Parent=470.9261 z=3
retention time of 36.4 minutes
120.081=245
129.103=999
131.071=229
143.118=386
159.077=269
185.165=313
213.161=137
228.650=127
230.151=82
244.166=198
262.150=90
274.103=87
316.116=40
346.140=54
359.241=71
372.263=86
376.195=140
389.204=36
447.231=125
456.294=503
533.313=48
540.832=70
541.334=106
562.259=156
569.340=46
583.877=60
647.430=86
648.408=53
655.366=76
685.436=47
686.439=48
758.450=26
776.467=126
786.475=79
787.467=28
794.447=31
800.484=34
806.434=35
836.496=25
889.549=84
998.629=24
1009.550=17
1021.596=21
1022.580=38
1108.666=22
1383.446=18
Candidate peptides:
- TGDTFLEFKKPK [very high]
Theoretical neutral mass: 1409.7555 Da
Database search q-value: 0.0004
Protein: Nascent polypeptide-associated complex subunit beta (PF3D7_1426100, Q8ILK2)
Protein positions: 73-84
Organism: Plasmodium falciparum
Neutral mass: 1409.756 Da
Residues whose order the peaks leave open: T4-F5, F8-K9, P11-K12
Assignments:
120.081=245 [Imm-F]
129.103=999 [y1-H2O+]
131.071=229 [none]
143.118=386 [none]
159.077=269 [b2+]
185.165=313 [none]
213.161=137 [none]
228.650=127 [none]
230.151=82 [none]
244.166=198 [y2+]
262.150=90 [none]
274.103=87 [b3+]
316.116=40 [none]
346.140=54 [none]
359.241=71 [none]
372.263=86 [y3+]
376.195=140 [none]
389.204=36 [none]
447.231=125 [none]
456.294=503 [none]
533.313=48 [EFKK internal]
540.832=70 [none]
541.334=106 [none]
562.259=156 [none]
569.340=46 [y9++]
583.877=60 [none]
647.430=86 [y5+]
648.408=53 [none]
655.366=76 [y11++]
685.436=47 [none]
686.439=48 [none]
758.450=26 [y6-H2O+]
776.467=126 [y6+]
786.475=79 [none]
787.467=28 [none]
794.447=31 [none]
800.484=34 [none]
806.434=35 [none]
836.496=25 [none]
889.549=84 [y7+]
998.629=24 [none]
1009.550=17 [none]
1021.596=21 [none]
1022.580=38 [none]
1108.666=22 [none]
1383.446=18 [none]

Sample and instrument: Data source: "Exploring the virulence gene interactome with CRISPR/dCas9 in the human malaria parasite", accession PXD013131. Material from Plasmodium falciparum 3D7 was analysed. The study identifies proteins associated with var virulence gene regulatory elements in Plasmodium falciparum by targeting a tagged, catalytically inactive Cas9 to var promoters or introns, cross-linking, and immunoprecipitating chromatin for label-free proteomics. A non-targeted dCas9 strain served as background control, with replicate immunoprecipitations per strain. Sample conditions: strain: 3D7. Peptides were generated by digestion with trypsin. Setup: Q Exactive HF-X, HCD.